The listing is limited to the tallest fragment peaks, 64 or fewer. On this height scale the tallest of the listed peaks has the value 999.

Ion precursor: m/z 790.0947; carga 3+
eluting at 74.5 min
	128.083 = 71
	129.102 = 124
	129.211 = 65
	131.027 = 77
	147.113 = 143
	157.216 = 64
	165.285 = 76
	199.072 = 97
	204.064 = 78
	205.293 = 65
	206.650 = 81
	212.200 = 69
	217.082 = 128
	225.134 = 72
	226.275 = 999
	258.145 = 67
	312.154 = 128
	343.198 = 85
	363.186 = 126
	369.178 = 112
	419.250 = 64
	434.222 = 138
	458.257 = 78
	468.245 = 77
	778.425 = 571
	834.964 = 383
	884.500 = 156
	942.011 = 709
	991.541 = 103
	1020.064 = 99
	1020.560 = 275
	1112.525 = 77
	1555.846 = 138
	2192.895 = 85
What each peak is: 147.113 is y1 +K, 363.186 is y3 +SE, 434.222 is y4 +A, 1555.846 is y16, 778.425 is y16²⁺, 834.964 is y17²⁺ +L, 884.500 is y18²⁺ +V, 942.011 is y19²⁺ +N(+0.98), 991.541 is y20²⁺ +V, 1020.064 is y21²⁺ +G, 217.082 is b2 +ES, 129.102 is y1-H2O, 258.145 is y2-H2O, 199.072 is b2-H2O, 312.154 is b3-H2O, 369.178 is b4-H2O, 468.245 is b5-H2O, 343.198 is internal GSVV
Leading candidate: ESLGVN(+0.98)VLPASSRPAGSVVIASEK
Probability correct: 0.90
Also possible: none in contention
Modified residues: deamidation on N6; Elemental formula: C102H174N28O36; Share of listed intensity explained: 60%; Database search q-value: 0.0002; From protein: isoleucine--tRNA ligase (CHLRE_16g651750v5, A8J9F3); Organism: Chlamydomonas reinhardtii

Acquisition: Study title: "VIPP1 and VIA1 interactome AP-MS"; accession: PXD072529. The study's record names Synechocystis sp. PCC 6803 and Chlamydomonas reinhardtii. Conditions of this sample: extract: co-immunoprecipitation eluate, in-gel trypsin digest. The proteins were cleaved with trypsin. Fragmentation used: HCD.